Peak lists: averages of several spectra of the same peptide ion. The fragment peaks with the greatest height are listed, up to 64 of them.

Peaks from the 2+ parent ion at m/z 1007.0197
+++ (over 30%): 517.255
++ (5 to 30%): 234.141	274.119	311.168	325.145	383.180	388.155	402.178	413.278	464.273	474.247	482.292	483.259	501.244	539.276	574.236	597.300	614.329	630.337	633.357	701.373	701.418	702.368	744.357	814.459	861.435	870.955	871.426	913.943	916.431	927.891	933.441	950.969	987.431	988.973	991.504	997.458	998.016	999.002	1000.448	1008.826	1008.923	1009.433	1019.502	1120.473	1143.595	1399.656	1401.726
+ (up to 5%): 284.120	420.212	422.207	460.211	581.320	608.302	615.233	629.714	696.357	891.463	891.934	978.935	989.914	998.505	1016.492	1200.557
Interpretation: LC[Carbamidomethyl]QVLEQDNVLALPAN[Deamidated]SK, probability 99%
Modifications: carbamidomethylation on C2 and deamidation on N16 | Monoisotopic mass: 2012.0248 Da | Intensity explained: 49% | Order taken from the database: L1-C2, E6-Q7, D8-V10, A15-N16, S17-K18
Annotated peaks: y2 (234.141), b2 (274.119), int(PAN[Deamidated]) (284.120), int(C[Carbamidomethyl]QV) (388.155), b3 (402.178), y4 (420.212), b4 (501.244), y5 (517.255), b5-NH3 (597.300), b5 (614.329), y6 (630.337), y7 (701.373), y7 13C (702.368), y8 (814.459), y16-H2O++ (861.435), b7 (871.426), precursor-H2O++ (998.016), precursor-NH3++ (998.505)

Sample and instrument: The sample was obtained from Zea mays. The fragments were produced by CID.